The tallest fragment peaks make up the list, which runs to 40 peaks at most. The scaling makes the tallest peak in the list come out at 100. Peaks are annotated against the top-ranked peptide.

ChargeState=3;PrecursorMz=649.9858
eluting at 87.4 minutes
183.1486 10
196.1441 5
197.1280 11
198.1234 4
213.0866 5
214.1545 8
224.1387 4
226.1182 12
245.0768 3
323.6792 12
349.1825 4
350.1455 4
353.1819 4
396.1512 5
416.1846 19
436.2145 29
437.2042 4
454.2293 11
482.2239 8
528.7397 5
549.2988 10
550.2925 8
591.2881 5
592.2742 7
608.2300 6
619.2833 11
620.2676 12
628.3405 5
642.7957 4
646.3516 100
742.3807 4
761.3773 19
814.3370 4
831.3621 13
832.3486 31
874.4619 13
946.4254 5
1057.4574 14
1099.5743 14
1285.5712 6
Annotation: [(198.1234, "internal PQ-28"), (213.0866, "internal PD"), (214.1545, "a2"), (224.1387, "b2-18"), (226.1182, "internal PQ"), (323.6792, "y6^2"), (349.1825, "y3"), (350.1455, "internal HPD"), (353.1819, "b3-18"), (396.1512, "internal EEH"), (416.1846, "b7-18^2"), (436.2145, "y4"), (454.2293, "internal DPQL"), (482.2239, "b4-18"), (528.7397, "b9-18^2"), (549.2988, "y5"), (550.2925, "y10^2"), (619.2833, "b5-18"), (620.2676, "b5-17"), (628.3405, "y6-18"), (642.7957, "b11-18^2"), (646.3516, "y6"), (761.3773, "y7"), (831.3621, "b7-18"), (832.3486, "b7-17"), (874.4619, "y8"), (946.4254, "b8"), (1057.4574, "b9-17"), (1099.5743, "y10"), (1285.5712, "b11-17")]
Peptide call: QLEEHPDPQLDPISSSR (0.99)
Formula: C82H130N24O31 | Monoisotopic mass: 1946.9334 Da | Precursor mass error: +1.1 ppm | Matched intensity: 87% | Bonds covered: 8 of 16 | Source protein: SPOR domain-containing protein (CT1496, Q8KCC6) | Protein positions: 92-108 | Precursor neutral mass: 1946.936 Da | Order taken from the database: Q1-D7, S15-R17

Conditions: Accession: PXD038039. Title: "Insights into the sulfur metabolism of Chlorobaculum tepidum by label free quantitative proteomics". The biological source of the sample is Chlorobaculum tepidum TLS. The sample was digested using trypsin. Fragmented by HCD.